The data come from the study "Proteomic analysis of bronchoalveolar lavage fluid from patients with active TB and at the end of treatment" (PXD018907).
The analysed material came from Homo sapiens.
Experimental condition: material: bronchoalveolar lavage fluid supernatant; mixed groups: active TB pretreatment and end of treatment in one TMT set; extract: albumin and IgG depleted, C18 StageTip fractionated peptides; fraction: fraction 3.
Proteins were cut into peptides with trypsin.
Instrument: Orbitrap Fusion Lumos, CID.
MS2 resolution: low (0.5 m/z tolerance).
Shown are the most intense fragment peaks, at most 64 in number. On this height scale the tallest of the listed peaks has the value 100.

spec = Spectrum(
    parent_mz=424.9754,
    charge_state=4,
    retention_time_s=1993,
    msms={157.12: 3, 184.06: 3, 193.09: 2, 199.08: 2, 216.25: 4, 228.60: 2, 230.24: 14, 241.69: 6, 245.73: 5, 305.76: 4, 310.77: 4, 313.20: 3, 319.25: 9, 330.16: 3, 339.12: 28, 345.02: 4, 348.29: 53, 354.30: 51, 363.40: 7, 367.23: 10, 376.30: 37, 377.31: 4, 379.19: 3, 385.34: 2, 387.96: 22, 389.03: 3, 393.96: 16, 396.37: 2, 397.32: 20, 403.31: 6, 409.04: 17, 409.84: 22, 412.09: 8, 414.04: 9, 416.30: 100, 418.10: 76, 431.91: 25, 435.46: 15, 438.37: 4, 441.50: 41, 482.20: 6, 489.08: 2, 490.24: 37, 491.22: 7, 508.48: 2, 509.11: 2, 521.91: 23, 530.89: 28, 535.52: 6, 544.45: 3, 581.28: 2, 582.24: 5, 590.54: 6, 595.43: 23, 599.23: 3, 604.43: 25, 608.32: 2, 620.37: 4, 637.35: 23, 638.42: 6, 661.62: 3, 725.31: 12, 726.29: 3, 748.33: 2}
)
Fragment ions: 418.10 is y5++, 441.50 is b9+++, 376.30 is y1, 490.24 is y2, 530.89 is b7++, 339.12 is a1, 604.43 is b8++, 431.91 is b5++, 637.35 is y3, 521.91 is b7-H2O++, 595.43 is b8-H2O++, 725.31 is b4, 367.23 is b1, 491.22 is y2 M+1, 482.20 is b2, 638.42 is y3 M+1, 377.31 is y1 M+1, 620.37 is y3-NH3, 726.29 is b4 M+1, 544.45 is y7++, 608.32 is y8++
Best candidate: (+229.16)-HDQDHPTFNK(+229.16) - very strong, 99%
Modifications: a TMT 6/10/11-plex tag on the N-terminus and a TMT 6/10/11-plex tag on K10 | Formula: C69[13C]8H115N19[15N]2O22 | Explained intensity: 48% | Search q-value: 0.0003 | Protein match: Alpha-1-antitrypsin (SERPINA1, P01009) | Residues: 40-49 | Protein's organism: Homo sapiens